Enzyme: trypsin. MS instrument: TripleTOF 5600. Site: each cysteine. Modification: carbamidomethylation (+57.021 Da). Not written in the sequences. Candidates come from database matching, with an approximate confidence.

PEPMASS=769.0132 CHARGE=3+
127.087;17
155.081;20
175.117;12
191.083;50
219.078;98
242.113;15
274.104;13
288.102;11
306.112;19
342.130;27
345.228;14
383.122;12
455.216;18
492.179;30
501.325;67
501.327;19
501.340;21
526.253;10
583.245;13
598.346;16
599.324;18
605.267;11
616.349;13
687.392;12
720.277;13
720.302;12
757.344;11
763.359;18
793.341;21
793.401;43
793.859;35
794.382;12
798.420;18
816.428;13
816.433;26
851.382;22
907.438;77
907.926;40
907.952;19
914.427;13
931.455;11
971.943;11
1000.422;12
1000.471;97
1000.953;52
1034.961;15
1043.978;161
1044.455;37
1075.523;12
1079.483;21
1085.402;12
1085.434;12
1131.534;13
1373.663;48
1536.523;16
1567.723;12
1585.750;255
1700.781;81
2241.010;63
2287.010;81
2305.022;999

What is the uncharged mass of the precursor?
The expression (m/z − 1.00728) × 3 evaluates to 2304.018 Da.

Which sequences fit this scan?
M[+15.9949]ASGELDPDELAEDEAN[+0.9840]GLRR
Assignment confidence: 0.98

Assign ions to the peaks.
175.117 y1 +R
501.325 y4 +GLR
616.349 y5 +N[+0.9840]
687.392 y6 +A
816.433 y7 +E
931.455 y8 +D
1131.534 y10 +AE
1373.663 y12 +EL
1585.750 y14 +PD
793.401 y14^2+
1700.781 y15 +D
907.438 y16^2+ +L
971.943 y17^2+ +E
1000.471 y18^2+ +G
1043.978 y19^2+ +S
1079.483 y20^2+ +A
219.078 b2 +M[+15.9949]A
306.112 b3 +S
492.179 b5 +GE
605.267 b6 +L
720.277 b7 +D
599.324 y5-NH3
798.420 y7-H2O
914.427 y8-NH3
1567.723 y14-H2O
1034.961 y19-H2O^2+
155.081 b2-CH4SO
242.113 b3-CH4SO
288.102 b3-H2O
191.083 a2
763.359 p-NH3^3+
2305.022 p
274.104 int. SGE
342.130 int. PDE
455.216 int. ELDP
526.253 int. PDELA
907.926 y16^2+ isotope
907.952 y16^2+ isotope

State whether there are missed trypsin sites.
1 missed: after R20.